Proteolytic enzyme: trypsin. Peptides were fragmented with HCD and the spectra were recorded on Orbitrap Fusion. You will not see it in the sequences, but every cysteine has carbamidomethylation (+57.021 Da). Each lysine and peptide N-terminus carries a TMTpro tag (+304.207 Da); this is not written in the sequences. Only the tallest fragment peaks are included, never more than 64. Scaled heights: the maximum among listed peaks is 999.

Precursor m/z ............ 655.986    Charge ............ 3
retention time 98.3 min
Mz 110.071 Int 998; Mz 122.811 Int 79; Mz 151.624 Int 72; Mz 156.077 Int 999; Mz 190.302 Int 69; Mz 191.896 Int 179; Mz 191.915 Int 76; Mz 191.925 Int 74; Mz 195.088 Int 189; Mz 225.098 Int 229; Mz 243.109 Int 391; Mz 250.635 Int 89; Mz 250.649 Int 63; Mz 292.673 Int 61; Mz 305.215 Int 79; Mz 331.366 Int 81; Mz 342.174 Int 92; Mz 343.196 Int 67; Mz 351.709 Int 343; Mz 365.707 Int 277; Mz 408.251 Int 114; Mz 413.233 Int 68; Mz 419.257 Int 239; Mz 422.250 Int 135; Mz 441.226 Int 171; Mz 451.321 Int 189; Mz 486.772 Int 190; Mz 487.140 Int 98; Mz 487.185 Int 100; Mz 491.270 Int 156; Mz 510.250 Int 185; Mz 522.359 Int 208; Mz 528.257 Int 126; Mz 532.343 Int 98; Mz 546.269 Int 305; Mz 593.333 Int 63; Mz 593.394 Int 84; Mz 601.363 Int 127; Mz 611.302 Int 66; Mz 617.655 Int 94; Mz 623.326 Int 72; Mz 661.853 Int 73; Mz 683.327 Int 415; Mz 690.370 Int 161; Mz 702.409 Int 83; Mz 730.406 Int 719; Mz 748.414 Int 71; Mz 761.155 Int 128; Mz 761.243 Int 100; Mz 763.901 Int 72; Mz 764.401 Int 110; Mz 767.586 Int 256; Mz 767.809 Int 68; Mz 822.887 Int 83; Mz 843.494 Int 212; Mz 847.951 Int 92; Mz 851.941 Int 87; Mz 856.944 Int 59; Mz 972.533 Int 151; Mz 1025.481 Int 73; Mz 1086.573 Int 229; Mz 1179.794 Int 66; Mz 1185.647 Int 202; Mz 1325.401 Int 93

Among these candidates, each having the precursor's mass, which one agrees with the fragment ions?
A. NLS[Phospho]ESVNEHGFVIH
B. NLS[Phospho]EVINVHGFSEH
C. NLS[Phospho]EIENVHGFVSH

C; NLS[Phospho]EIENVHGFVSH. Count the b and y ions that match: 3 for A, 3 for B and 8 for C.

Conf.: 0.99
Assignments: Imm-H (110.071), y1 (156.077), int HG (195.088), y2-18 (225.098), y2 (243.109), cleaved tag (305.215), y3 (342.174), b1 (419.257), int VHGF (441.226), y5-18 (528.257), b2 (532.343), y5 (546.269), b3-98 (601.363), parent-98(3+) (623.326), b9-98(2+) (661.853), y6 (683.327), b10-98(2+) (690.370), b4-98 (730.406), b11-98(2+) (763.901), b11-98(2+) M+1 (764.401), b5-98 (843.494), b13-98(2+) (856.944), b6-98 (972.533), y9 (1025.481), b7-98 (1086.573), b8-98 (1185.647)